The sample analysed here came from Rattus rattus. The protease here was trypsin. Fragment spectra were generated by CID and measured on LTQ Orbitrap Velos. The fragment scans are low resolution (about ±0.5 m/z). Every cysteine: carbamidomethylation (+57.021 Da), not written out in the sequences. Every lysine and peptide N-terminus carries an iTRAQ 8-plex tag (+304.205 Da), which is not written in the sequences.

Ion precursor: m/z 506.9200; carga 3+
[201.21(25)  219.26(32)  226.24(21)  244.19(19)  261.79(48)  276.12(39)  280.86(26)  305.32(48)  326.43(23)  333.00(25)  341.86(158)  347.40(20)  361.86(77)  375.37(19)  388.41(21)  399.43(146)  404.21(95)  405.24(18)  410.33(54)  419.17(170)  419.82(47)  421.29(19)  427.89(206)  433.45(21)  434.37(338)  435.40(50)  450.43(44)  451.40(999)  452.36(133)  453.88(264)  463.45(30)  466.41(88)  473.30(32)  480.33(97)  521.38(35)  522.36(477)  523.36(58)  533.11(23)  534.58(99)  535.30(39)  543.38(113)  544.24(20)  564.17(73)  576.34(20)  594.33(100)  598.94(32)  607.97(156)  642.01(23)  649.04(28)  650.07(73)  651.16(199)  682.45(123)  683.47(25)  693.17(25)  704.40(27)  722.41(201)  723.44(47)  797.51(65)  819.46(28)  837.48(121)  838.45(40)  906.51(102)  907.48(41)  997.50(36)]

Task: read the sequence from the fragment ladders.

In neutral form, the 3+ precursor at m/z 506.9200 has a mass of 1517.738 Da.

y ions read from the C-terminal end; the starting point is water plus a proton (19.018):
y1 451.40: +432.38 = K(+304.21)
y2 522.36: +70.96 = A
y3 682.45: +160.09 = C(+57.02)
y4 797.51: +115.06 = D
Intact peptide (MH+) less the final y ion: 721.24 = a stretch of undetermined residues

Beginning at a proton (1.007), read the b ions from the N-terminus:
b1 434.37: +433.36 = E with the terminal +304.21
b2 594.33: +159.96 = C(+57.02)
b(n) 722.41: +128.08 = a gap that fits Q, or A + G (order open)
b(n) 837.48: +115.07 = D
b(n) 997.50: +160.02 = C(+57.02)
The gap from the last b ion to the whole peptide (MH+, less water) is 503.23, which corresponds to a gap that fits A + K(+304.21) (order open)

Putting the steps together: EC{128.08}DCAK. This is not a full sequence.

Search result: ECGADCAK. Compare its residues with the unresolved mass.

GA weighs 128.059, for the gap of 128.08.
Total: 1517.743 Da calculated, 1517.738 Da from the precursor.

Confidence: 99%
What each peak is:
451.40: y1
522.36: y2
434.37: b1
722.41: b4
419.17: b5++
341.86: y3++
399.43: y4++
452.36: y1 iso1
682.45: y3
837.48: b5
543.38: y7++
594.33: b2
534.58: b7++ or y7-H2O++
361.86: b4++
797.51: y4
523.36: y2 iso1
435.40: b1 iso1
261.79: y2++
723.44: b4 iso1
838.45: b5 iso1
997.50: b6
463.45: y6++
819.46: b5-H2O
704.40: b4-H2O
683.47: y3 iso1
433.45: y1-H2O
226.24: y1++